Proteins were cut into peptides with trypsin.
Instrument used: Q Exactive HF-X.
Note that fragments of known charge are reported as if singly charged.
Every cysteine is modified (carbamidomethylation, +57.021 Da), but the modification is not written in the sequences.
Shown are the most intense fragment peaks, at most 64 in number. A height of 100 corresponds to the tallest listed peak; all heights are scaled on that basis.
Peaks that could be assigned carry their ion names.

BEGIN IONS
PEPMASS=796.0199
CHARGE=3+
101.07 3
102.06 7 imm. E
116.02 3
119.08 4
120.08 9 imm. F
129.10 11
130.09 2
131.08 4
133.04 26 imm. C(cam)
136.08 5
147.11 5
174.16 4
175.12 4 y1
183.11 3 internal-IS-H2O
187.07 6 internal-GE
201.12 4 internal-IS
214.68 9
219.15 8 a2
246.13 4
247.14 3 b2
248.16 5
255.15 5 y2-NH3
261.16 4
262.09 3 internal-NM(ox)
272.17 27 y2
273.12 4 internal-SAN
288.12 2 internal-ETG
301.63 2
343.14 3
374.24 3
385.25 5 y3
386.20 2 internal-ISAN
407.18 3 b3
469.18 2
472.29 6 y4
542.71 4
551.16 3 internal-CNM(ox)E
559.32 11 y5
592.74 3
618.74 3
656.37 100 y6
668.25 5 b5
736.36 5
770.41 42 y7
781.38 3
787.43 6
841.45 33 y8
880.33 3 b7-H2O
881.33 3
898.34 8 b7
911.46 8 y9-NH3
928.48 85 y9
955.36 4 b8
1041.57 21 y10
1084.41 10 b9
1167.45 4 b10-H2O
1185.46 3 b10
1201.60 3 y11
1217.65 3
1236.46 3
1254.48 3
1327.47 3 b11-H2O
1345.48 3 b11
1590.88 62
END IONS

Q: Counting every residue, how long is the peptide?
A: 21 amino acid residues.

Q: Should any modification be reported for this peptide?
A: Yes. Modification list: oxidation on M5.

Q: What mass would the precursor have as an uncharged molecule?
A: Neutral mass: 2385.038 Da; formula: (m/z − 1.00728) × 3.

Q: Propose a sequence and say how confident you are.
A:
#1 VFCNM(ox)ETGETCISANPSSIPR: confident, 99%